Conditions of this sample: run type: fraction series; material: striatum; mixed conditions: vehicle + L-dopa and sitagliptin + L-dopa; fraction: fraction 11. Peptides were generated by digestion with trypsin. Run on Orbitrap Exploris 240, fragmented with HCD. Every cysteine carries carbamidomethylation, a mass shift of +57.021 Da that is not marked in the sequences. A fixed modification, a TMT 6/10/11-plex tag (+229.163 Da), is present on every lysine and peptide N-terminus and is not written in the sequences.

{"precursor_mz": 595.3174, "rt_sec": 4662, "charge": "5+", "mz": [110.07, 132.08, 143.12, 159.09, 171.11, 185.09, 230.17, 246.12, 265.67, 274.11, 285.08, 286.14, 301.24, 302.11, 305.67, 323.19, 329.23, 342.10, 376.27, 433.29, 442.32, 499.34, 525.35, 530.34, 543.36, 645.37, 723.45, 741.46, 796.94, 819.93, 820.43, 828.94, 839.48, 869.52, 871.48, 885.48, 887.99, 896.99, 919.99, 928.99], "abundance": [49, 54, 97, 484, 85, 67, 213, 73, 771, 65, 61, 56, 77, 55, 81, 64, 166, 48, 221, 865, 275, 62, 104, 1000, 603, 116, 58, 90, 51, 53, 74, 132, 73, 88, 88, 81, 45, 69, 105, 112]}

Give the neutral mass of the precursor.
Mass (neutral) 2971.551 Da, computed as (m/z − 1.00728) × 5.

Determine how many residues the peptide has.
The peptide has 23 residues.

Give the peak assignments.
143.12 int. GL-CO; 159.09 Imm-W; 171.11 int. GL; 185.09 int. PS; 230.17 tag ion; 246.12 int. SW-CO; 265.67 y3++; 274.11 int. SW; 286.14 int. DGL; 301.24 a1; 302.11 int. WD; 323.19 y4++; 329.23 b1; 376.27 y1; 433.29 y2; 442.32 b2; 525.35 b3-H2O; 530.34 y3; 543.36 b3; 645.37 y4; 723.45 b5-H2O; 741.46 b5; 819.93 b13-H2O++; 820.43 b13-NH3++; 828.94 b13++; 869.52 b6; 885.48 b14++; 919.99 b15-H2O++; 928.99 b15++

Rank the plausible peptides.
VLTPTQVM[Oxidation]NRPSSISWDGLDPGK
Confidence in the match: 99%

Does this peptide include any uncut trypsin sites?
Count: 0.

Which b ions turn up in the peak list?
b1, b2, b3, b5, b6, b13, b14 and b15.

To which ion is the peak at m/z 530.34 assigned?
You are looking at y3 at m/z 530.34, which corresponds to the last 3 residues (PGK), charge 1+.

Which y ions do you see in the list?
y1, y2, y3 and y4.